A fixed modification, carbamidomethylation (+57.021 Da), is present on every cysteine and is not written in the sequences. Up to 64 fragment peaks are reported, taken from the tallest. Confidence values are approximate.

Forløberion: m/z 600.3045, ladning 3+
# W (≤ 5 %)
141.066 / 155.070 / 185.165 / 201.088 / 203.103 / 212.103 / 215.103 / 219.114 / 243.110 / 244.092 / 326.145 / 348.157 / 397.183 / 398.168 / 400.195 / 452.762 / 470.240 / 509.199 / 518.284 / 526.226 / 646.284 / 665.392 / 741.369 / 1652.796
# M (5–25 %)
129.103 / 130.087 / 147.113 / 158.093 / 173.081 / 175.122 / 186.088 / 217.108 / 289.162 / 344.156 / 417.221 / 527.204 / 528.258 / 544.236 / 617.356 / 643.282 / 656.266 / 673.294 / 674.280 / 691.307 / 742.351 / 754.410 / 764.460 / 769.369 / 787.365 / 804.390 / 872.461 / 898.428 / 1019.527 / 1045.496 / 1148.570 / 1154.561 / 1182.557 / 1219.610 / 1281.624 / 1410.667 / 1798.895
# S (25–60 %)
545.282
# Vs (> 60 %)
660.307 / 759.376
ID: SRPEIGEEFHVELEK
Match confidence: 0.99
Also possible: none
Molecular formula: C79H123N21O27
Cleavages seen: 7 of 14
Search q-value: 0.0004
Protein: Pyruvate carboxylase (SMACR_05967, A0A8S8ZUM7)
Location: 1009-1023
Organism: Sordaria macrospora
Observed mass: 1797.892 Da
Identified fragments:
129.103: y1-H2O
130.087: y1-NH3
147.113: y1
470.240: b4
518.284: y4
617.356: y5
754.410: y6
898.428: b8
1045.496: b9
1154.561: a10
1182.557: b10
1281.624: b11
1410.667: b12
1652.796: b14
1798.895: precursor

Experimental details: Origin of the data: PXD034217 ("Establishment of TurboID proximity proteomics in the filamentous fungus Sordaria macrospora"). Biological source: Sordaria macrospora. Sample conditions: material: mycelium; medium: Sordaria Westergaard's medium with 50 nM biotin and 40 mg/L arginine; time: 4 days growth; treatment: biotin boost 10 µM, 30 min; extract: biotin affinity purification (Strep-Tactin). Enzyme used for proteolysis: trypsin. The experiment used Q Exactive HF as its mass spectrometer. Fragment peaks have been charge-reduced to 1+ wherever their charge could be determined.